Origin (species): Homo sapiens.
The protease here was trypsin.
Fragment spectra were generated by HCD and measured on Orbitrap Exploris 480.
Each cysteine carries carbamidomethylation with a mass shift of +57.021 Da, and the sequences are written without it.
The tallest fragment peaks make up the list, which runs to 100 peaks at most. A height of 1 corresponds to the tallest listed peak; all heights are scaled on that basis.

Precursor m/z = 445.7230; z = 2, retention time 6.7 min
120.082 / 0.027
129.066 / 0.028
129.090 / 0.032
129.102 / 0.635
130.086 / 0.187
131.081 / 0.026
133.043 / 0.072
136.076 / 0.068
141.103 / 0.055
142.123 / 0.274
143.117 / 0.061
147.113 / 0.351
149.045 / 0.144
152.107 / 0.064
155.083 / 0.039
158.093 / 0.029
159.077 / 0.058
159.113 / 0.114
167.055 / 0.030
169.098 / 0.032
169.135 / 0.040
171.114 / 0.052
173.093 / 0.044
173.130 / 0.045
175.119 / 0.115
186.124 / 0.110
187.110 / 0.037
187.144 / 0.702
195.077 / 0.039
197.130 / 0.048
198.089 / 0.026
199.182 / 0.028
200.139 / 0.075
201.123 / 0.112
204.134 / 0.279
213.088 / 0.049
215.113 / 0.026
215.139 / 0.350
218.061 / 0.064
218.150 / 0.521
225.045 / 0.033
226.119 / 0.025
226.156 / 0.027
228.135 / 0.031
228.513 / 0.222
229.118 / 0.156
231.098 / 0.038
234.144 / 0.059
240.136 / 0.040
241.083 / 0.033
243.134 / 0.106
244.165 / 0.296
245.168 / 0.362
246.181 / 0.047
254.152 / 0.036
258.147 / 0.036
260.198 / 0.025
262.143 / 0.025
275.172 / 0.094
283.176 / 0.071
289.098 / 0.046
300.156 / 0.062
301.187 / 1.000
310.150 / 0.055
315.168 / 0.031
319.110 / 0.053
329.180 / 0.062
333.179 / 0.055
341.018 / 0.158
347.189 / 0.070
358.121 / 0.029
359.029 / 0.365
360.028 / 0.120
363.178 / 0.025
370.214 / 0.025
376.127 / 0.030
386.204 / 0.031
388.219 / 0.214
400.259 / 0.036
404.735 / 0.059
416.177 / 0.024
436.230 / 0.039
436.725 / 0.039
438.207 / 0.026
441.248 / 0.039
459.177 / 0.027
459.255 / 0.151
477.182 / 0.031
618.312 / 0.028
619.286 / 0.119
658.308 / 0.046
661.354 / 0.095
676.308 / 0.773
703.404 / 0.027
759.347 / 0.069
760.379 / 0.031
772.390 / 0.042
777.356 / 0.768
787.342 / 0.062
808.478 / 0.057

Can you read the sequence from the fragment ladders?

Taking the precursor at m/z 445.7230 with its charge of 2+, we get a neutral mass of 889.431 Da.

Stepping through the y ions from the C-terminus, beginning from water plus a proton (19.018):
y1 147.113: +128.095 = K
y2 204.134: +57.021 = G
y3 301.187: +97.053 = P
y4 388.219: +87.032 = S
y5 459.255: +71.036 = A
y6 619.286: +160.031 = C(+57.02)
y7 676.308: +57.022 = G
y8 777.356: +101.048 = T
Taking the last y ion from MH+ leaves 113.08 = L/I

The peptide comes out as ITGCASPGK, calculated mass 889.433 Da. Note that the steps do not separate L from I.

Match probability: 0.99
Marked peaks:
* 301.19 = y3
* 676.31 = y7
* 777.36 = y8
* 187.14 = a2
* 129.10 = y1-H2O
* 147.11 = y1
* 215.14 = b2
* 244.17 = a3
* 204.13 = y2
* 388.22 = y4
* 130.09 = y1-NH3
* 459.26 = y5
* 619.29 = y6
* 186.12 = y2-H2O
* 133.04 = imm. C(cam)
* 283.18 = y3-H2O
* 759.35 = y8-H2O
* 218.06 = int(GC)
* 159.08 = int(TG)
* 310.15 = y6++
* 319.11 = int(TGC)
* 197.13 = b2-H2O
* 289.10 = int(GCA)
* 441.25 = y5-H2O
* 155.08 = int(PG)
* 187.11 = y2-NH3
* 254.15 = b3-H2O
* 376.13 = int(GCAS)
* 131.08 = int(TG-CO)